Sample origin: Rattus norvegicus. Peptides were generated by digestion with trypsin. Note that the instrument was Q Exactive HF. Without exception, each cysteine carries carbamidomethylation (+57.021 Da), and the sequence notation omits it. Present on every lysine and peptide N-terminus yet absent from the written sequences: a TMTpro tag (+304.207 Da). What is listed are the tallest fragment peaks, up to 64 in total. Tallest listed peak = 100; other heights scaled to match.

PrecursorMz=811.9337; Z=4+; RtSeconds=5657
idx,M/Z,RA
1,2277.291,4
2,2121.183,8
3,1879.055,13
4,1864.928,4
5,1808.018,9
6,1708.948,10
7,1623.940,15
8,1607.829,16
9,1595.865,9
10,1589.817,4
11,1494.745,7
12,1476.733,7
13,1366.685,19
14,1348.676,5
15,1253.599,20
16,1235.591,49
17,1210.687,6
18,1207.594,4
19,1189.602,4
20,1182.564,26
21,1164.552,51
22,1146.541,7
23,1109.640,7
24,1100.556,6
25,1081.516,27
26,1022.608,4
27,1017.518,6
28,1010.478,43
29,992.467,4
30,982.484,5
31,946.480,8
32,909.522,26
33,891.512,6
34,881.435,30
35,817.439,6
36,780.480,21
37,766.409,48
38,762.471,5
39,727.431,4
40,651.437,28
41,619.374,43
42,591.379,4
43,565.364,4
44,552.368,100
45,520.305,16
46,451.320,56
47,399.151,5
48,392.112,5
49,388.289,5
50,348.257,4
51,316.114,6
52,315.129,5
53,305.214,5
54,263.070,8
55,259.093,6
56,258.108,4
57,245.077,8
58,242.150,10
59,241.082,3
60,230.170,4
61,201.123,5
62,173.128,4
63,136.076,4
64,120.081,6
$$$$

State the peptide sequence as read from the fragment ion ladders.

In neutral form, the 4+ precursor at m/z 811.9337 has a mass of 3243.706 Da.

The y series is read from the C-terminus and starts from water plus a proton (19.018):
y1 451.320: +432.302 = K(+304.21)
y2 552.368: +101.048 = T
y3 651.437: +99.069 = V
y4 780.480: +129.043 = E
y5 909.522: +129.042 = E
y6 1022.608: +113.086 = L/I
y7 1109.640: +87.032 = S
y8 1210.687: +101.047 = T
Subtract the last y ion from the whole peptide (MH+): 2034.03 = a gap (residues unknown)

Series: b; read from: N-terminus; start: a proton (1.007):
b2 520.305: +519.298 = a mass that would fit N + T, or Q + S, after taking off the terminal +304.21
b3 619.374: +99.069 = V
b4 766.409: +147.035 = M(+15.99)
b5 881.435: +115.026 = D
b6 1010.478: +129.043 = E
b7 1081.516: +71.038 = A
b8 1182.564: +101.048 = T
b9 1253.599: +71.035 = A
b10 1366.685: +113.086 = L/I
b11 1494.745: +128.060 = Q
b12 1607.829: +113.084 = L/I
b14 1864.928: +257.099 = a mass that would fit A + W, or C(+57.02) + P, or E + Q

The complement of y 1210.687 lies 170.11 from b 1864.928: a mass that would fit A + V, or G + L/I

Partial sequence: <519.298>VM[Oxidation]DEATALQL<257.099><170.11>TSLEEVTK. I and L are not distinguished.

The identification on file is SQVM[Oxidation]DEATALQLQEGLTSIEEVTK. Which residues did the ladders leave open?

519.298: [TMTpro]-SQ, 519.298 by calculation
257.099: QE, 257.101 by calculation
170.11: GL, 170.106 by calculation
The whole peptide comes to 3243.704 Da, against 3243.706 measured.

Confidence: high
Fragment ions: 173.128 -> internal SI-CO; 201.123 -> internal SI; 241.082 -> internal EE-H2O; 242.150 -> internal LQ; 245.077 -> internal DE; 258.108 -> internal QE; 259.093 -> internal EE; 263.070 -> internal M[Oxidation]D; 305.214 -> tag ion; 315.129 -> internal QEG; 316.114 -> internal DEA; 392.112 -> internal M[Oxidation]DE; 451.320 -> y1+; 520.305 -> b2+; 552.368 -> y2+; 591.379 -> a3+; 619.374 -> b3+; 651.437 -> y3+; 762.471 -> y4-H2O+; 766.409 -> b4+; 780.480 -> y4+; 817.439 -> b5-CH4SO+; 881.435 -> b5+; 891.512 -> y5-H2O+; 909.522 -> y5+; 946.480 -> b6-CH4SO+; 982.484 -> a6+; 992.467 -> b6-H2O+; 1010.478 -> b6+; 1017.518 -> b7-CH4SO+; 1022.608 -> y6+; 1081.516 -> b7+; 1109.640 -> y7+; 1164.552 -> b8-H2O+; 1182.564 -> b8+; 1189.602 -> b9-CH4SO+; 1210.687 -> y8+; 1235.591 -> b9-H2O+; 1253.599 -> b9+; 1348.676 -> b10-H2O+; 1366.685 -> b10+; 1476.733 -> b11-H2O+; 1494.745 -> b11+; 1589.817 -> b12-H2O+; 1607.829 -> b12+; 1864.928 -> b14+